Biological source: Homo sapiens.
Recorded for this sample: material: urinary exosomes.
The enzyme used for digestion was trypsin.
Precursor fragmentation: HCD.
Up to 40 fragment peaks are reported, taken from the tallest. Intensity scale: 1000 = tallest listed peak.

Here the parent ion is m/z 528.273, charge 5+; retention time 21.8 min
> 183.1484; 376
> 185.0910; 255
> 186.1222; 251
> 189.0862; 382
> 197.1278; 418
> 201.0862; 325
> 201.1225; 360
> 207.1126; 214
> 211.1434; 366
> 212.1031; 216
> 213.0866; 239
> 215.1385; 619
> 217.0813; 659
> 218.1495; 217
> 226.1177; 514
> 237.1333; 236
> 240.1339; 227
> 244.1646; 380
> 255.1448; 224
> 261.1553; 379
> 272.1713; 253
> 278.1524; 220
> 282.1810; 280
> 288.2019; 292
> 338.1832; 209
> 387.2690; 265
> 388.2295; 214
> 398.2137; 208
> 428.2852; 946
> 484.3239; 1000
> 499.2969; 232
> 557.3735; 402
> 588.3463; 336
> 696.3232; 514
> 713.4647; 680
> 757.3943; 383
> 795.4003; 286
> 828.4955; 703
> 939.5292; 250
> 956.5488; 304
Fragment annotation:
  387.2690 y3 +LVR
  557.3735 y5 +AV
  713.4647 y7 +GV
  828.4955 y8 +D
  956.5488 y9 +Q
  939.5292 y9-NH3
  215.1385 a2
Peptide candidates:
  (+42.01)-SLC(+57.02)PETWPTWAGRPQDGVAVLVR [0.60]